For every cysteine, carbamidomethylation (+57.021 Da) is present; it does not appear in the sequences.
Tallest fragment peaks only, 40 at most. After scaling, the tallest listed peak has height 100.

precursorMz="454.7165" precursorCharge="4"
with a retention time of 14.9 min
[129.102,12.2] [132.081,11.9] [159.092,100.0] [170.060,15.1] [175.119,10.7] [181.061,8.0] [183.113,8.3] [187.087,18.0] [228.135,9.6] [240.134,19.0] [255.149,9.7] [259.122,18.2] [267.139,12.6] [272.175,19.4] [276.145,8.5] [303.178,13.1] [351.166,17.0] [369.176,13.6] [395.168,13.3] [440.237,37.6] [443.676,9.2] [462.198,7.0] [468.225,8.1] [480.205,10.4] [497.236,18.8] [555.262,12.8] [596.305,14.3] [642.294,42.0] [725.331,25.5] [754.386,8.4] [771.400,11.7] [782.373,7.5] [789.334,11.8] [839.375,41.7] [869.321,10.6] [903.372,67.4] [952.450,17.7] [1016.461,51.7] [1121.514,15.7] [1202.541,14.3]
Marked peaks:
y1 +R: 175.119
y2 +Q: 303.178
y3 +H: 440.237
y4 +D: 555.262
y5 +S: 642.294
y6 +M[+15.9949]: 789.334
y6++: 395.168
y7 +N: 903.372
y8 +L: 1016.461
y9 +W: 1202.541
y6-CH4SO: 725.331
y7-CH4SO: 839.375
y7-NH3++: 443.676
b2-H2O: 240.134
b3-H2O: 369.176
b4-H2O: 497.236
b5-H2O: 596.305
b6-H2O: 782.373
internal QV: 228.135
Imm-W: 159.092
Sequence: EKEQVWLNM[+15.9949]SDHQR
Estimated confidence: 99%
Calculated monoisotopic mass: 1814.8370 Da
Precursor mass error: -0.0 ppm
Intensity explained: 68%
Cleavages seen: 9 of 13
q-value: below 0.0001
From protein: NADP-dependent oxidoreductase domain-containing protein (SMACR_01143, A0A8S8ZTS8)
Location: 324-337
Neutral mass: 1814.837 Da

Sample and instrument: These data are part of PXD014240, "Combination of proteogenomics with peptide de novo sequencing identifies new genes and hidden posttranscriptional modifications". The sample derives from Sordaria macrospora. Recorded for this sample: strain: R19027 (wild type); genotype: wild type; genome: PRJNA391581; material: mycelium; time: 7 days; medium: BMM liquid medium; method: trypsin digestion, pH 8. Protein digestion was performed with trypsin.